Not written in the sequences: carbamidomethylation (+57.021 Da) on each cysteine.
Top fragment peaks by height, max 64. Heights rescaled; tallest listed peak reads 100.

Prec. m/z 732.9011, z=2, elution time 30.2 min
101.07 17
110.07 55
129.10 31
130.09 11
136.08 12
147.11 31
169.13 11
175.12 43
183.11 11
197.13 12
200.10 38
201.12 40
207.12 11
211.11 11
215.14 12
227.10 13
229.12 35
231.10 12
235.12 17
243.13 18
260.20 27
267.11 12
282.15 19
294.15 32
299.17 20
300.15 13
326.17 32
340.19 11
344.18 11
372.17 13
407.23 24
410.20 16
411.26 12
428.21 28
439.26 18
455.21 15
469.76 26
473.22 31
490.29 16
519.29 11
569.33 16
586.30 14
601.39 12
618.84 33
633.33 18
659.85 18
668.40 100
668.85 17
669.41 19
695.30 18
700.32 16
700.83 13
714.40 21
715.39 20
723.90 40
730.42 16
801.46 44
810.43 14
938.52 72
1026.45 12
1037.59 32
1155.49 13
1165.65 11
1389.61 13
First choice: EVAQVHAENAIRK
Chance of being right: 99%
Alternative assignments: none
Theoretical neutral mass: 1463.7845 Da
Share of listed intensity explained: 44%
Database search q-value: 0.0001
From protein: Charged multivesicular body protein 1b (did-2, Q9TXI3)
Location: 52-64
Measured neutral mass: 1463.788 Da
Order not fixed by the main ion series: E1-V2, E8-R12
Fragment matches: 938.52 (y8) | 110.07 (imm(H)) | 801.46 (y7) | 201.12 (a2) | 723.90 (precursor-H2O^2) | 229.12 (b2) | 618.84 (y11^2) | 1037.59 (y9) | 147.11 (y1) | 129.10 (y1-H2O) | 428.21 (b4) | 469.76 (y8^2) | 299.17 (int VAQ) | 282.15 (b3-H2O) | 659.85 (b12^2) | 101.07 (imm(Q)) | 730.42 (y6) | 410.20 (b4-H2O) | 300.15 (b3) | 130.09 (y1-NH3) | 1165.65 (y10) | 211.11 (b2-H2O) | 519.29 (y9^2)

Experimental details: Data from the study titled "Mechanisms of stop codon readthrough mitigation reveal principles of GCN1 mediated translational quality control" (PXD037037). Organisms in this study: Caenorhabditis elegans and Homo sapiens. Digestion was done with trypsin. The spectra come from Q Exactive HF, and fragmentation was by HCD.